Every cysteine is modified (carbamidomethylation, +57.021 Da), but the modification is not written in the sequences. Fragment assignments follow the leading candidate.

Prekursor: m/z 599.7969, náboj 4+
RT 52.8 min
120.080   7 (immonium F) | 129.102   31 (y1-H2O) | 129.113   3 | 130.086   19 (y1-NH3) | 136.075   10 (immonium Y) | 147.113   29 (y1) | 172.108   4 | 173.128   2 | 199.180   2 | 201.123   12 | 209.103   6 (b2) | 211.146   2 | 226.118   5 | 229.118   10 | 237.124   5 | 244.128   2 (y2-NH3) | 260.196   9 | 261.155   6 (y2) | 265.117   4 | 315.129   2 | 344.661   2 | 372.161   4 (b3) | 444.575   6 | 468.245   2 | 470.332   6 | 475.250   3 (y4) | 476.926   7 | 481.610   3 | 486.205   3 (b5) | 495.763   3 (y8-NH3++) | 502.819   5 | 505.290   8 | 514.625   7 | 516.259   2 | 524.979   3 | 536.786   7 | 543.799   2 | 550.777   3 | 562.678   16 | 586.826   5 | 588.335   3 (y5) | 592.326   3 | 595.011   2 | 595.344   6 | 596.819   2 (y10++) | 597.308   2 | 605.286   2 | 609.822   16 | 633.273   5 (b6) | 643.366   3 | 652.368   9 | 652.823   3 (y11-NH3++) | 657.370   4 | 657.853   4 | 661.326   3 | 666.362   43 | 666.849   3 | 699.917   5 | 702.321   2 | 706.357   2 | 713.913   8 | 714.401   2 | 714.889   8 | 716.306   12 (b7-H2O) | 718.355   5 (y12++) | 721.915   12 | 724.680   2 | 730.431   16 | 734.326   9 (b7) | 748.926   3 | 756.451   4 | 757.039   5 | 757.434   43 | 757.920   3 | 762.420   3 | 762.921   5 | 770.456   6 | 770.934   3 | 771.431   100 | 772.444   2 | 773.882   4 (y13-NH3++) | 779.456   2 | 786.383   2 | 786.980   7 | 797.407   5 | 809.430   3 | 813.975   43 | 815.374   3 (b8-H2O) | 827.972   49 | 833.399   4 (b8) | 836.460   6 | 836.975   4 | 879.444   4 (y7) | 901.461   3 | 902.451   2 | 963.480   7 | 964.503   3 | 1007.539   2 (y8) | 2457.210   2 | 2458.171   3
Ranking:
1) AHYGGFTVQNEANKYQIS(+27.99)VNK (highly likely, 90%)
Monoisotopic mass: 2395.1557 Da | Mass error: +1.2 ppm | Intensity explained: 22% | Protein match: Fibrinogen beta chain (FGB, P02675) | Residues: 354-374

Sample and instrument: The origin of the sample is Homo sapiens. The proteins underwent trypsin digestion. MS2 spectra: HCD, acquired on LTQ Orbitrap Elite.